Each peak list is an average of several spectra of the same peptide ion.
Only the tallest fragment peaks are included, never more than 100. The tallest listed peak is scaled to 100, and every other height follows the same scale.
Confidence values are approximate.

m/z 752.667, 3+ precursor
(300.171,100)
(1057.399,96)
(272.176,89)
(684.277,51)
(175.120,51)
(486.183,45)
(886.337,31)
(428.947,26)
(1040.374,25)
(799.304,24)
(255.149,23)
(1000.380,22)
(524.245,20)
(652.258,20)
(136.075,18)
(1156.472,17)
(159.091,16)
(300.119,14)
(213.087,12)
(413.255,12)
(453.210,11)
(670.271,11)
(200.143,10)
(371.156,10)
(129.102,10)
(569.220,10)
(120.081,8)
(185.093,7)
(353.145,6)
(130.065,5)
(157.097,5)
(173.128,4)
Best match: WLIPDSADTTVGNSDC(cam)AYDR - 0.99
Modified residues: carbamidomethylation on C16
Elemental formula: C95H142N26O36S
Calculated monoisotopic mass: 2254.9801 Da
Backbone bonds with an ion: 11 of 19
Protein match: Deoxyribonuclease-1-like 2 (DNASE1L2, Q92874)
Location: 230-249
Matched peaks: 129.102 [int VG-CO]; 136.075 [immonium Y]; 157.097 [int VG]; 159.091 [immonium W]; 175.120 [y1]; 185.093 [int PD-CO]; 213.087 [int PD]; 272.176 [a2]; 300.119 [int PDS]; 300.171 [b2]; 371.156 [int PDSA]; 413.255 [b3]; 453.210 [y3]; 486.183 [int PDSAD]; 524.245 [y4]; 684.277 [y5]; 799.304 [y6]; 886.337 [y7]; 1000.380 [y8]; 1040.374 [y9-NH3]; 1057.399 [y9]; 1156.472 [y10]

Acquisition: Sample source (organism): Homo sapiens. Fragment ions were generated by HCD.